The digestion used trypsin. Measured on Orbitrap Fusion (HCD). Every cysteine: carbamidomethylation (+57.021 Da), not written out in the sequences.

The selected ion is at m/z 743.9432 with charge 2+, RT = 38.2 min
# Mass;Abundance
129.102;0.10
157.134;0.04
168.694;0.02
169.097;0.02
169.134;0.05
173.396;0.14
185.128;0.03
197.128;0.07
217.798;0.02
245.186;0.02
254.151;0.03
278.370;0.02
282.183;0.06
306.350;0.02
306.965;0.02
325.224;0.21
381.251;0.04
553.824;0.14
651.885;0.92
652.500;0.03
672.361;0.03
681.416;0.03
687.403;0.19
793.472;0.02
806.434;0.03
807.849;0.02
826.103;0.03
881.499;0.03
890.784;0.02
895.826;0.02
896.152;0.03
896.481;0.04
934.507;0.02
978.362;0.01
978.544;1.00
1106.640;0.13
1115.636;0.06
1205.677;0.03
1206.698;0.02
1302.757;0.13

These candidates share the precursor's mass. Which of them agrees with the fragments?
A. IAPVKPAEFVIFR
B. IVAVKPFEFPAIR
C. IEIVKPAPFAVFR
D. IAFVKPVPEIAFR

Option A. Compare the matched b and y ions: 11 for A, 1 for B, 1 for C and 4 for D.

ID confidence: confident, 99%
Labelled peaks:
y5	681.416
y7	881.499
y8	978.544
y9	1106.640
y9²⁺	553.824
y11	1302.757
y11²⁺	651.885
y12²⁺	687.403
b2	185.128
b3	282.183
b4	381.251
a2	157.134
int AP	169.097
int PV-CO	169.134
int PV	197.128
int PVK	325.224